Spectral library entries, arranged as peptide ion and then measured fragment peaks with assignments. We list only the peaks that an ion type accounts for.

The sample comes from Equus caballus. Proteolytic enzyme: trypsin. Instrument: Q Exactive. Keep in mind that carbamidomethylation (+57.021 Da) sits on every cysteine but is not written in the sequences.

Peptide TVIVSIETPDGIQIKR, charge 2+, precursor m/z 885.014
201.123		1000 [b2]
173.128		706 [a2]
714.462		425 [y6]
314.207		423 [b3]
926.539		345 [y8]
1356.751		337 [y12]
1156.634		270 [y10]
175.119		246 [y1]
1027.589		214 [y9]
101.071		184 [immonium Q]
1455.820		172 [y13]
185.165		164 [internal-VI-CO]
213.160		163 [internal-VI]
1269.717		113 [y11]
1138.617		101 [y10-H2O]
482.297		100 [b5-H2O]
413.276		92 [b4]
Assignment confidence: high, 99%